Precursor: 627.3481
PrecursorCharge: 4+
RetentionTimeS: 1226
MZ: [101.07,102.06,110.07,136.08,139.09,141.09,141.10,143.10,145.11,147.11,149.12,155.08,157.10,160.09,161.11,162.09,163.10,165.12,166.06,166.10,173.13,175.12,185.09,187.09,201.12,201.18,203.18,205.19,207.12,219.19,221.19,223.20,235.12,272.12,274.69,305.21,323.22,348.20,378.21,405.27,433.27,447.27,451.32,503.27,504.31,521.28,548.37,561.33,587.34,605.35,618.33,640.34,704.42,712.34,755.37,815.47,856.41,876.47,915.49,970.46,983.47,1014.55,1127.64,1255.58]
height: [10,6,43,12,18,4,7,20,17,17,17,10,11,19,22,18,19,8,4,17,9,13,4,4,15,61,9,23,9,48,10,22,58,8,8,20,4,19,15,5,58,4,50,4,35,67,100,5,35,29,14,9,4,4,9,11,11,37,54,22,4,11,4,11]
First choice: [iTRAQ8plex]-QATVGDINTDRPGLTDPK[iTRAQ8plex] [0.90]
Mods: an iTRAQ 8-plex tag on the N-terminus and an iTRAQ 8-plex tag on K18; Formula: C93[13C]14H180N30[15N]2O36; Calculated mass: 2505.3648 Da; Precursor mass error: -0.6 ppm; Bonds covered: 7 of 17; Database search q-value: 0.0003; Species: Acanthochromis polyacanthus; Measured neutral mass: 2505.363 Da; Residues whose order the peaks leave open: G5-D6, I7-D16
Fragment matches: 101.07 = imm Q, 272.12 = int. VGD, 274.69 = y2^2, 305.21 = intact tag, 405.27 = a1, 433.27 = b1, 451.32 = y1, 504.31 = b2, 548.37 = y2, 587.34 = b3-18, 605.35 = b3, 704.42 = b4, 876.47 = b6

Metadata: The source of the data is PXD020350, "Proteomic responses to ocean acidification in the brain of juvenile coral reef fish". In terms of species, the sample is from Acanthochromis polyacanthus. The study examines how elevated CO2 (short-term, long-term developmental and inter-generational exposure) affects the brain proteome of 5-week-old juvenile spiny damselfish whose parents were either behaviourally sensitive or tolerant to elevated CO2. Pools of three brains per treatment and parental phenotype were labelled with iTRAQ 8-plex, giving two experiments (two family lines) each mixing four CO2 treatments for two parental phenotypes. Experimental condition: material: whole brain; time: juvenile, 5 weeks old; extract: protein, tryptic peptides, SCX fractionated; mixed channels: control and elevated CO2 (short-term, long-term, inter-generational) for sensitive and tolerant parental phenotypes. Proteolytic enzyme: trypsin. MS used: Q Exactive HF.